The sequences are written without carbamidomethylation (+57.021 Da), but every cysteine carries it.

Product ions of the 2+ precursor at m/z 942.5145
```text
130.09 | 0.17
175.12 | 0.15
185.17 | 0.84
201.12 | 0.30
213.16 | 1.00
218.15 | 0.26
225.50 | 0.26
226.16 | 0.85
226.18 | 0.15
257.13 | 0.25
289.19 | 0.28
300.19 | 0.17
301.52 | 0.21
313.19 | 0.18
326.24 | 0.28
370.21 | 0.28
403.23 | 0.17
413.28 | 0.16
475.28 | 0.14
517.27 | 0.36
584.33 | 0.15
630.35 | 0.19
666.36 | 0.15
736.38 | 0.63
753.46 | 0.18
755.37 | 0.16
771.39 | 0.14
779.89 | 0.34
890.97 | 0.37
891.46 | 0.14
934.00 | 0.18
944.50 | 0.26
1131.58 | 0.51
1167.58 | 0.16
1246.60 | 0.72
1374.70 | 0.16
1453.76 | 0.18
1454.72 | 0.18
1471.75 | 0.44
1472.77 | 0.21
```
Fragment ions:
- y2, 218.15
- y3, 289.19
- y4, 403.23
- y5, 517.27
- y12, 1131.58
- y13, 1246.60
- y14, 1374.70
- y15, 1471.75
- y15++, 736.38
- y16++, 779.89
- b2, 213.16
- b3, 326.24
- b4, 413.28
- b7, 753.46
- b12++, 584.33
- y1-NH3, 130.09
- y2-NH3, 201.12
- y15-H2O, 1453.76
- y15-NH3, 1454.72
- a2, 185.17
- precursor-NH3++, 934.00
- internal PK, 226.16
- internal NAA, 257.13
- internal VIS, 300.19
- internal SPK, 313.19
Top candidate: IVISPKN(deam)GATNASINNAAK
Chance of being right: 0.99
Mods: deamidation on N7; Calculated mass: 1883.0112 Da; Share of listed intensity explained: 75%; Residues the ladder does not order: I1-V2, G8-A12, S13-I14, A18-K19

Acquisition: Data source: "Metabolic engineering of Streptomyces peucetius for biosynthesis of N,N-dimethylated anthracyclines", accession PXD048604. The sample material stems from Streptomyces peucetius subsp. caesius. The enzyme used for digestion was trypsin. Mass spectrometer Q Exactive HF, fragmentation HCD.